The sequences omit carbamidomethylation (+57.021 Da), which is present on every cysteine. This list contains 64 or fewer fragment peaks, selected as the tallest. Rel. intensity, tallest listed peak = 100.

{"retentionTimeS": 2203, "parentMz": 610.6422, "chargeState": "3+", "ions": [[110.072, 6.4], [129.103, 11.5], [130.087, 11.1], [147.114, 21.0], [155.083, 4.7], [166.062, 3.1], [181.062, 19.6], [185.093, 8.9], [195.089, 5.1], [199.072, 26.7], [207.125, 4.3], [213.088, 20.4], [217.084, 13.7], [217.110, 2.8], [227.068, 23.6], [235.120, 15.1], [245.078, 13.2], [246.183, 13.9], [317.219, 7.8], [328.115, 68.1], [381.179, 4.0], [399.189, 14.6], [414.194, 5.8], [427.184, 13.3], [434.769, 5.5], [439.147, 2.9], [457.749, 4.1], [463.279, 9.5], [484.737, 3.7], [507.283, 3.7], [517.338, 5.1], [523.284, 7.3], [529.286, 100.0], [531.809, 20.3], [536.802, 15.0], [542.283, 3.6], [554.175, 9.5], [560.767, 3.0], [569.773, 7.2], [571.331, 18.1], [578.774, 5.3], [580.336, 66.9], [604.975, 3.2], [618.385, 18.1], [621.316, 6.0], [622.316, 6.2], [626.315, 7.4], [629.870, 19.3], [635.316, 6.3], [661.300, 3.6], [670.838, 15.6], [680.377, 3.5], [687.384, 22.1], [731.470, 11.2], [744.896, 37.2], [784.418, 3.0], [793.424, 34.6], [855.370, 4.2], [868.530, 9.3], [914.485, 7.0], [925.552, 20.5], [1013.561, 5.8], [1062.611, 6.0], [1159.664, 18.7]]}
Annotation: 147.114 [y1] | 246.183 [y2] | 317.219 [y3] | 517.338 [y5] | 618.385 [y6] | 731.470 [y7] | 868.530 [y8] | 434.769 [y8++] | 925.552 [y9] | 463.279 [y9++] | 1062.611 [y10] | 531.809 [y10++] | 1159.664 [y11] | 580.336 [y11++] | 629.870 [y12++] | 687.384 [y13++] | 744.896 [y14++] | 793.424 [y15++] | 529.286 [y15+++] | 245.078 [b2] | 129.103 [y1-H2O] | 130.087 [y1-NH3] | 571.331 [y11-H2O++] | 784.418 [y15-H2O++] | 227.068 [b2-H2O] | 439.147 [b4-H2O] | 554.175 [b5-H2O] | 217.084 [a2] | 185.093 [int(DP-CO)] | 195.089 [int(HG)] | 207.125 [int(PH-CO)] | 213.088 [int(DP)] | 235.120 [int(PH)] | 328.115 [int(DPD)] | 427.184 [int(PDDV)] | 542.283 [int(PHGHI)] | 661.300 [int(PDDVPH)] | 110.072 [Imm-H]
ID: EDPDDVPHGHITSLAVK [very high]
Modified residues: none | Formula: C79H124N22O28 | Monoisotopic mass: 1828.8955 Da | Error: +5.0 ppm | Species: Homo sapiens

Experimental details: Organism: Homo sapiens. Fragmentation mode: HCD.